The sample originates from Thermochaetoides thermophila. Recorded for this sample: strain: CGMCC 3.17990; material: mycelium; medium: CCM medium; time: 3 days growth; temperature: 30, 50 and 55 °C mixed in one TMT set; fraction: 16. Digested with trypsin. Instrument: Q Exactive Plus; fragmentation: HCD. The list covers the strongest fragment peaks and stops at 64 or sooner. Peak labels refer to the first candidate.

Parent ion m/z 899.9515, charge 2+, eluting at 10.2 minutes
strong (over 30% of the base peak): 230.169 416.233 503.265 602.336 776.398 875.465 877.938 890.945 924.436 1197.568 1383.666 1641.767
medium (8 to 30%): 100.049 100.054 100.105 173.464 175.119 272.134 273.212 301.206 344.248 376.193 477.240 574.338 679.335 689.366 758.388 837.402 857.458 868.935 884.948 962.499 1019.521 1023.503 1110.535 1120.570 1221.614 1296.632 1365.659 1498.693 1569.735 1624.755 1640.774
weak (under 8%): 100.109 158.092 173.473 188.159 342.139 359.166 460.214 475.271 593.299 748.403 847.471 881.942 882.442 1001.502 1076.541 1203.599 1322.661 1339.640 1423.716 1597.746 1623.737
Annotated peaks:
* 175.119 = y1
* 376.193 = y3
* 477.240 = y4
* 679.335 = y6
* 837.402 = y8
* 924.436 = y9
* 1023.503 = y10
* 1110.535 = y11
* 1197.568 = y12
* 1296.632 = y13
* 1383.666 = y14
* 1498.693 = y15
* 301.206 = b1
* 416.233 = b2
* 503.265 = b3
* 602.336 = b4
* 689.366 = b5
* 776.398 = b6
* 875.465 = b7
* 962.499 = b8
* 1019.521 = b9
* 1120.570 = b10
* 1221.614 = b11
* 1322.661 = b12
* 1423.716 = b13
* 158.092 = y1-NH3
* 272.134 = y2-NH3
* 359.166 = y3-NH3
* 460.214 = y4-NH3
* 1365.659 = y14-H2O
* 758.388 = b6-H2O
* 857.458 = b7-H2O
* 1001.502 = b9-H2O
* 1203.599 = b11-H2O
* 273.212 = a1
* 475.271 = a3
* 574.338 = a4
* 748.403 = a6
* 847.471 = a7
* 890.945 = precursor-H2O++
* 230.169 = tag ion
Proposed peptides:
* [TMT6plex]-ADSVSSVSGTTTTSNR, probability 0.99
Monoisotopic mass: 1797.8907 Da; Error: -1.3 ppm; Explained intensity: 75%; Backbone bonds with an ion: 14 of 15; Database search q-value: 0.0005; From protein: Methyltransferase domain-containing protein (CTHT_0068510, G0SH32); Precursor neutral mass: 1797.888 Da; Stretches of unproven order: S14-N15